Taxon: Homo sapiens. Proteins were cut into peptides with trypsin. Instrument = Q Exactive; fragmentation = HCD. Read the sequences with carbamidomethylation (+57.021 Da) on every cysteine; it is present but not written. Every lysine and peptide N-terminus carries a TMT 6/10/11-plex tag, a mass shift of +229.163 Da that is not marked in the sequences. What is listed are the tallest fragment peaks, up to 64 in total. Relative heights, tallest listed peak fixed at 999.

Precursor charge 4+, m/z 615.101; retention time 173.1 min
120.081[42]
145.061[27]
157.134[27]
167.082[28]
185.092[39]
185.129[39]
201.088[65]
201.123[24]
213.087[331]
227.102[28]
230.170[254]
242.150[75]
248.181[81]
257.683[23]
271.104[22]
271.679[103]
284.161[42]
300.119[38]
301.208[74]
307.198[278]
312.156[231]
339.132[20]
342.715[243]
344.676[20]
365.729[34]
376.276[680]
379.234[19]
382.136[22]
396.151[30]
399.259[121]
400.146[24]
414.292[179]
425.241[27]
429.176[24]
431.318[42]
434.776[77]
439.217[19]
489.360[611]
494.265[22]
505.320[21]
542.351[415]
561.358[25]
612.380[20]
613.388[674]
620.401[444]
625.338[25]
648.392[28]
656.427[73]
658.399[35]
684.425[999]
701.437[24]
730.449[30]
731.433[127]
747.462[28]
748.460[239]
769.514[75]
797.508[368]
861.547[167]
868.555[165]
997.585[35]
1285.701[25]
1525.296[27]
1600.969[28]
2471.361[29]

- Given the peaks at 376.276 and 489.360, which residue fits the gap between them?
  Taking the difference yields 113.084, in agreement with leucine or isoleucine (L/I), residue mass 113.084.

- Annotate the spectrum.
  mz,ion
376.276,y1 +K
489.360,y2 +L
620.401,y3 +M
748.460,y4 +Q
861.547,y5 +L
301.208,b1 +A
414.292,b2 +L
542.351,b3 +Q
613.388,b4 +A
684.425,b5 +A
797.508,b6 +L
868.555,b7 +A
997.585,b8 +E
1285.701,b12
730.449,y4-H2O
731.433,y4-NH3
656.427,a5
769.514,a6
145.061,internal SG
157.134,internal AL-CO
167.082,internal SP-H2O
185.092,internal SP
185.129,internal AL
201.088,internal AE
213.087,internal PD
242.150,internal LQ
300.119,internal SPD
312.156,internal PDV
425.241,internal PDVL
230.170,whole tag

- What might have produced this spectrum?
  ALQAALAESGGSPDVLQMLK [firm, 99%]

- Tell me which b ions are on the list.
  b1, b2, b3, b4, b5, b6, b7, b8 and b12.

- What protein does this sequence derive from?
  Tumor necrosis factor receptor type 1-associated DEATH domain protein (TRADD, Q15628), residues 44 to 63.

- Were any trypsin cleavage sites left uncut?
  The peptide contains none.